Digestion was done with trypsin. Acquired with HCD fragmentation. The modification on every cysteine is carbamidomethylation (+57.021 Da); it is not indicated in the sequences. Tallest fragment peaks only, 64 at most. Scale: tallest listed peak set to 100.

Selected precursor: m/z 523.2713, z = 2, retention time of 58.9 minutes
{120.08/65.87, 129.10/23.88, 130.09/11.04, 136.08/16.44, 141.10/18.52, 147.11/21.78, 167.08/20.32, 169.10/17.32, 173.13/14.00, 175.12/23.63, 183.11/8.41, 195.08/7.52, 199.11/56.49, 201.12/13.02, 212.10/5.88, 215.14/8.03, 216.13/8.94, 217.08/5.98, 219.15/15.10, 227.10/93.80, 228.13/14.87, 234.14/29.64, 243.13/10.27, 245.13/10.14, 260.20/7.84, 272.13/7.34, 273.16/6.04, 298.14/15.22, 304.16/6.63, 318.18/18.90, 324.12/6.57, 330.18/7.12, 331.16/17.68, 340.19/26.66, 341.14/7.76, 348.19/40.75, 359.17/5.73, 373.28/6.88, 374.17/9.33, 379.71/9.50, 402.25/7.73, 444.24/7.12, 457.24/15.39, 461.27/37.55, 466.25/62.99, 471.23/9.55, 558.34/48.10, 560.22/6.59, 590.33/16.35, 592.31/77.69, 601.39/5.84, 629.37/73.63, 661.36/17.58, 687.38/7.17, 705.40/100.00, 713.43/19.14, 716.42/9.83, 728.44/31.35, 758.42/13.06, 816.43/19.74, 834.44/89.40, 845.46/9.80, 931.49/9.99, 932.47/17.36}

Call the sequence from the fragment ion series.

The precursor at m/z 523.2713 with charge 2+ has a neutral mass of 1044.528 Da.

y ladder (C-terminus first), start = water + proton (19.018):
y1 147.11: +128.09 = K
y2 234.14: +87.03 = S
y3 348.19: +114.05 = N
y4 461.27: +113.08 = L/I
y5 592.31: +131.04 = M
y6 705.40: +113.09 = L/I
y7 834.44: +129.04 = E
y8 931.49: +97.05 = P
Remaining mass between the last y ion and MH+: 114.05 = perhaps N, or G + G

Reading the b ions from the N-terminus, with a proton (1.007) as the start:
b2 212.10: +211.09 = perhaps N + P (order unknown)
b3 341.14: +129.04 = E

So far the sequence reads [114.05]PELMLNSK, with masses in place of the unread parts. L stands for leucine or isoleucine, which have the same mass.

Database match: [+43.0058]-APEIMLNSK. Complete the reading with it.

114.05: [+43.0058]-A, 114.043 by calculation
The whole peptide comes to 1044.527 Da, against 1044.528 measured.

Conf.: 99%
Explained peaks:
y6	705.40
internal PE	227.10
y7	834.44
y5	592.31
y8++	466.25
internal PE-CO	199.11
y3	348.19
y4	461.27
y2	234.14
internal PEI	340.19
y1-H2O	129.10
y1	147.11
y7-H2O	816.43
y3-NH3	331.16
y8-H2O++	457.24
internal LN	228.13
y1-NH3	130.09
internal EI	243.13
internal IM	245.13
y8	931.49
internal PEIM	471.23
internal EIM	374.17
y2-H2O	216.13
internal EI-CO	215.14
b3	341.14
y6-H2O	687.38
y3-H2O	330.18
y4-NH3	444.24
b2	212.10
internal MLN	359.17